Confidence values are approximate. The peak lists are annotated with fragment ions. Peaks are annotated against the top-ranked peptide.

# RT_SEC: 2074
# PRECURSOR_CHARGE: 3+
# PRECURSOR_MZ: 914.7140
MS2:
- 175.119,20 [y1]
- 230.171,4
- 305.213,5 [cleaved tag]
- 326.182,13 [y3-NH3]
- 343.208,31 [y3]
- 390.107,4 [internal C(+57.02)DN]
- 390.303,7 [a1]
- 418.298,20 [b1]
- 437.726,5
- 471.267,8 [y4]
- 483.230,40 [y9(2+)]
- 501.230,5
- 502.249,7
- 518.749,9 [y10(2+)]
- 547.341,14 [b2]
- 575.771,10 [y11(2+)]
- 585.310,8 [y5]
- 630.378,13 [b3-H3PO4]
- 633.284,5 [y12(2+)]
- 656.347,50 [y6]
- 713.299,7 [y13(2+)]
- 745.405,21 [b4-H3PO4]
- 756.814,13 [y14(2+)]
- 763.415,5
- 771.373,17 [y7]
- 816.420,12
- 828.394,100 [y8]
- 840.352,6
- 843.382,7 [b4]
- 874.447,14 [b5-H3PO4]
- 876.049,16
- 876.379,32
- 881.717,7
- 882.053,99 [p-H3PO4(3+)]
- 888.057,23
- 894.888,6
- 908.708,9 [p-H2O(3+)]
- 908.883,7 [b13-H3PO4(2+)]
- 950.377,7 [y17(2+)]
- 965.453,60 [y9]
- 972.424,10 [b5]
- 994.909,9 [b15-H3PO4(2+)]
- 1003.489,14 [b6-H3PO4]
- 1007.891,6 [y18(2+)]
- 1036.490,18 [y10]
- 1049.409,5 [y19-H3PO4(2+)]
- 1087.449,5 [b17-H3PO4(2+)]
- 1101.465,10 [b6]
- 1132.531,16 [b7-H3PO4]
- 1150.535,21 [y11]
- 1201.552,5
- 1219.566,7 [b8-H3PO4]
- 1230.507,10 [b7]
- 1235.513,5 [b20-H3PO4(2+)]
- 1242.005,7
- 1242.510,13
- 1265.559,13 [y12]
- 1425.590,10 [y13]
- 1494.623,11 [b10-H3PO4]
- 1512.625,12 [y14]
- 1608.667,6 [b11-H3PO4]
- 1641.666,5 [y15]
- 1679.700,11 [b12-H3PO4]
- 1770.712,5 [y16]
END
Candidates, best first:
1. (+304.21)-IET(+79.97)DEEESC(+57.02)DNAHGDANQPAR [confident]
PTMs: a TMTpro tag on the N-terminus, phosphorylation on T3 and carbamidomethylation on C9; Chemical formula: C99[13C]7H166N31[15N]2O48PS; Calculated monoisotopic mass: 2741.1197 Da; Precursor error: +0.2 ppm; Share of listed intensity explained: 84%; Backbone bonds with an ion: 19 of 20; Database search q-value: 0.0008; Source protein: Remodeling and spacing factor 1 (RSF1, Q96T23); Location: 1303-1323; Species: Homo sapiens; Stretches of unproven order: P19-A20

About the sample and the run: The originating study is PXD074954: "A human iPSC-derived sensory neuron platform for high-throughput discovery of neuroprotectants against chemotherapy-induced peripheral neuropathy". Sample organism: Homo sapiens. Recorded for this sample: run type: fraction series; extract: Fe-NTA phosphopeptide enrichment; fraction: 5. Digestion of the proteins employed trypsin. Setup: Orbitrap Ascend, HCD.